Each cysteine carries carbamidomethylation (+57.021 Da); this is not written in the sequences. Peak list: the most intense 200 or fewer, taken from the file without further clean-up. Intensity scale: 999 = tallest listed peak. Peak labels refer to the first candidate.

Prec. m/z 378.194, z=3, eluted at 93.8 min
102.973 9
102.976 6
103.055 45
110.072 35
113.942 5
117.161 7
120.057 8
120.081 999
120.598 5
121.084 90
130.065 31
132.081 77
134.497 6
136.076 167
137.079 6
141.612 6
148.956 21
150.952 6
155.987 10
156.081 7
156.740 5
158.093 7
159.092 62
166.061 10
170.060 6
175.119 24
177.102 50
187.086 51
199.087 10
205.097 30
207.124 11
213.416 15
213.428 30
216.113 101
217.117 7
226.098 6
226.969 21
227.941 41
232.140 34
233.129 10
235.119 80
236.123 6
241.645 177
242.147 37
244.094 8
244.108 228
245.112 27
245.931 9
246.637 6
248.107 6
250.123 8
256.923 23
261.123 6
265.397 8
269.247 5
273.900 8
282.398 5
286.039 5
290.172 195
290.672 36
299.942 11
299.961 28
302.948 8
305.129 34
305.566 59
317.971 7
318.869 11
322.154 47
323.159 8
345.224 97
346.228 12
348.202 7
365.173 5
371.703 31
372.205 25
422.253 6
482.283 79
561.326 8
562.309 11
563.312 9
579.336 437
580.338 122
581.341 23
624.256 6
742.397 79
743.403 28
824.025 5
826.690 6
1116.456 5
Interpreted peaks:
110.072 → imm. H
120.081 → imm. F
121.084 → imm. F isotope
136.076 → imm. Y
137.079 → imm. Y isotope
158.093 → y1-NH3
159.092 → imm. W
175.119 → y1
177.102 → a2
187.086 → b2-H2O
205.097 → b2
207.124 → int. PH-CO
216.113 → int. GW-CO
217.117 → int. GW-CO isotope
232.140 → y2
233.129 → y4-NH3++
235.119 → int. PH
236.123 → int. PH isotope
241.645 → y4++
242.147 → y4++ isotope
244.108 → int. GW
245.112 → int. GW isotope
261.123 → int. YP
290.172 → y5++
290.672 → y5++ isotope
345.224 → y3
346.228 → y3 isotope
348.202 → int. PHL
371.703 → y6++
372.205 → y6++ isotope
482.283 → y4
562.309 → y5-NH3
579.336 → y5
580.338 → y5 isotope
581.341 → y5 2nd isotope
742.397 → y6
743.403 → y6 isotope
Call: FGWYPHLGR
How sure: almost certain
Alternatives: none found
PTMs: none; Theoretical neutral mass: 1131.5614 Da; Explained intensity: 82%; Taxon: Mus musculus; Residues the ladder does not order: F1-G2

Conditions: Taxonomy: Mus musculus. Proteins were digested with trypsin. The technique used to fragment the peptides was HCD.